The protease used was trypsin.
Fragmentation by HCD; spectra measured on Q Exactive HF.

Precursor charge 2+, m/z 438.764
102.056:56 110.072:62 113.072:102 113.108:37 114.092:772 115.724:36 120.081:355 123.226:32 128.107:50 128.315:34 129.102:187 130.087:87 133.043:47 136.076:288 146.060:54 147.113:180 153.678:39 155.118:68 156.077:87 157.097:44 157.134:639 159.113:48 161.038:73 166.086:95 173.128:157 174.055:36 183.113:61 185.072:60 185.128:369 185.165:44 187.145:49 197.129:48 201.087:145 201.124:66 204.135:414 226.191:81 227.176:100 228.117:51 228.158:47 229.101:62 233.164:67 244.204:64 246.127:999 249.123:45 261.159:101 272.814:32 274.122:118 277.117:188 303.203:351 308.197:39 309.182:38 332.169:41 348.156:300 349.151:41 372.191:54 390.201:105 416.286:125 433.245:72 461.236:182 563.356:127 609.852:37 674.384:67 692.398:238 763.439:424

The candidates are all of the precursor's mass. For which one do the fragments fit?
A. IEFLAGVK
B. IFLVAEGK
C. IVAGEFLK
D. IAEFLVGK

IAEFLVGK, option D. b and y ion matches: 4 for A, 4 for B, 2 for C and 9 for D.

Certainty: high
Assignments:
* 102.056 = imm(E)
* 120.081 = imm(F)
* 129.102 = y1-H2O
* 130.087 = y1-NH3
* 147.113 = y1
* 157.134 = a2
* 185.128 = b2
* 204.135 = y2
* 303.203 = y3
* 348.156 = int. AEF
* 372.191 = int. EFL-H2O
* 390.201 = int. EFL
* 416.286 = y4
* 433.245 = a4
* 461.236 = b4
* 563.356 = y5
* 674.384 = y6-H2O
* 692.398 = y6
* 763.439 = y7